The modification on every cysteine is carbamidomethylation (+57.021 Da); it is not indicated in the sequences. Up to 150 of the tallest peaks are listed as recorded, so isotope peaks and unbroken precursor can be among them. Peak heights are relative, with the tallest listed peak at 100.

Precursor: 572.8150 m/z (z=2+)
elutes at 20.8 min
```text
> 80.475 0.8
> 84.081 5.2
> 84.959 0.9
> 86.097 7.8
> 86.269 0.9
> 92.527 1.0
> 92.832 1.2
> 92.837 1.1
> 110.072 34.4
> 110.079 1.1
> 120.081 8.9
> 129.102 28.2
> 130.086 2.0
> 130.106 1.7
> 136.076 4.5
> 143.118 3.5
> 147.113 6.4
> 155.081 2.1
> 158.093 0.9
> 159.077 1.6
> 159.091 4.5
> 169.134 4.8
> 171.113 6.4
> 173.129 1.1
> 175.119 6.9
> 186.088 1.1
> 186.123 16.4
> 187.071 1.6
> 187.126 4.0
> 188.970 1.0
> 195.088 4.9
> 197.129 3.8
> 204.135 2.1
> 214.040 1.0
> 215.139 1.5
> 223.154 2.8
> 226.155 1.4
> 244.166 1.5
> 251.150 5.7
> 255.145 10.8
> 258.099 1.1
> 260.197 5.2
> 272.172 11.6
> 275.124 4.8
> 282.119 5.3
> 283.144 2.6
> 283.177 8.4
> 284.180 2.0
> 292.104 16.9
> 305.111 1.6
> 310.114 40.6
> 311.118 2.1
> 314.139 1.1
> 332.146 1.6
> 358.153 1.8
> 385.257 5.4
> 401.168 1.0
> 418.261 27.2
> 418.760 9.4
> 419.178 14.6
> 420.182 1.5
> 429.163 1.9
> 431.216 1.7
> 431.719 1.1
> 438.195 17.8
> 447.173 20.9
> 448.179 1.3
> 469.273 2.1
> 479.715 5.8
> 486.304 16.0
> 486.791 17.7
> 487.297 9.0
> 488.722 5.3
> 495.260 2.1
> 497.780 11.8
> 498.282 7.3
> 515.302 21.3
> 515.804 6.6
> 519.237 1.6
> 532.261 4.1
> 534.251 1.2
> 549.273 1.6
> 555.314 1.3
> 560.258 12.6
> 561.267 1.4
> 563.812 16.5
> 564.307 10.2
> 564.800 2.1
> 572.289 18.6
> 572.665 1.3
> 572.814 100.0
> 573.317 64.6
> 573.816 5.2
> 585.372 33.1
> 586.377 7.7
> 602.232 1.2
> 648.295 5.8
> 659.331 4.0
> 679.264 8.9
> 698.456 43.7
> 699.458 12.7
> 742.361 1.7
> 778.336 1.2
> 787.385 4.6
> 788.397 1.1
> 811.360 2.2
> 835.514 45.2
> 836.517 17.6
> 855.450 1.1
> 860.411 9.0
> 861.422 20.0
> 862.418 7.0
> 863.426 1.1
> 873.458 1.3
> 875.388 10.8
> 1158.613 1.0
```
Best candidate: DGHHLVTLPR
How sure: confident, 99%
Monoisotopic mass: 1143.6149 Da
Mass error: +0.5 ppm
Share of listed intensity explained: 69%
Order taken from the database: none
Assignments:
| m/z | ion |
|---|---|
| 175.12 | y1 +R |
| 272.17 | y2 +P |
| 385.26 | y3 +L |
| 486.30 | y4 +T |
| 585.37 | y5 +V |
| 698.46 | y6 +L |
| 835.51 | y7 +H |
| 418.26 | y7++ |
| 486.79 | y8++ +H |
| 515.30 | y9++ +G |
| 310.11 | b3 +DGH |
| 447.17 | b4 +H |
| 560.26 | b5 +L |
| 659.33 | b6 +V |
| 873.46 | b8 +TL |
| 158.09 | y1-NH3 |
| 255.15 | y2-NH3 |
| 469.27 | y4-NH3 |
| 292.10 | b3-H2O |
| 429.16 | b4-H2O |
| 742.36 | b7-H2O |
| 855.45 | b8-H2O |
| 282.12 | a3 |
| 419.18 | a4 |
| 532.26 | a5 |
| 563.81 | parent-H2O++ |
| 572.81 | parent++ |
| 195.09 | internal GH |
| 197.13 | internal TL-H2O |
| 215.14 | internal TL |
| 223.15 | internal HL-CO |
| 251.15 | internal HL |
| 275.12 | internal HH |
| 332.15 | internal GHH |
| 86.10 | immonium L/I |
| 110.07 | immonium H |
| 311.12 | b3 iso1 |
| 418.76 | y7++ iso1 |
| 420.18 | a4 iso1 |
| 448.18 | b4 iso1 |
| 487.30 | y8++ iso1 |
| 515.80 | y9++ iso1 |
| 573.32 | parent++ iso1 |
| 573.82 | parent++ iso2 |
| 586.38 | y5 iso1 |
| 699.46 | y6 iso1 |
| 836.52 | y7 iso1 |
Another precursor seems to contribute: GLTPVCSCPR, 2+, precursor 573.77. Ions: b2 171.11, y4 519.24, y5 679.26, y6 778.34, y7 875.39

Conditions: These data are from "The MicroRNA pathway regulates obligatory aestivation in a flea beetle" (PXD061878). The sample under study is from Psylliodes chrysocephalus. The sample: material: whole body, adult females (pool of 4). Protein cleavage by trypsin. The instrument in this experiment was Q Exactive; ions were fragmented by HCD.